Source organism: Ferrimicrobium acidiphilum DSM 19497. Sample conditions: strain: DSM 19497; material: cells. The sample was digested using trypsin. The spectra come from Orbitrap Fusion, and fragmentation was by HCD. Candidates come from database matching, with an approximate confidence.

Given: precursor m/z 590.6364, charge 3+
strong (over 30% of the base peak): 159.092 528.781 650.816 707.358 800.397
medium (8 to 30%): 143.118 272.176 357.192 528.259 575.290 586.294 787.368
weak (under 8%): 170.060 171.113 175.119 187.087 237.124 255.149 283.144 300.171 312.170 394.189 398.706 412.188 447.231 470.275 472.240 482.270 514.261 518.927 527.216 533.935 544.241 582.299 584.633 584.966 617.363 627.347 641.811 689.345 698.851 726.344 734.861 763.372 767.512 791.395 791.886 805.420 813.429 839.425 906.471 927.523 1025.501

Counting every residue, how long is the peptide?
15 residues.

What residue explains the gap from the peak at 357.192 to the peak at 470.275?
Gap of 113.083 observed, consistent with residue mass 113.084 for leucine or isoleucine (L/I).

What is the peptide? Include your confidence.
GIWLEDLRPDQSGQR
Confidence in the match: confident, 99%

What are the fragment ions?
175.119  y1
447.231  y4
575.290  y5
787.368  y7
394.189  y7(2+)
472.240  y8(2+)
528.781  y9(2+)
586.294  y10(2+)
650.816  y11(2+)
707.358  y12(2+)
800.397  y13(2+)
533.935  y13(3+)
171.113  b2
357.192  b3
470.275  b4
641.811  y11-H2O(2+)
698.851  y12-NH3(2+)
791.395  y13-H2O(2+)
791.886  y13-NH3(2+)
143.118  a2
584.633  prec-H2O(3+)
584.966  prec-NH3(3+)
272.176  int(IW-CO)
300.171  int(IW)
482.270  int(DLRP)
514.261  int(EDLR)
544.241  int(WLED)
159.092  imm W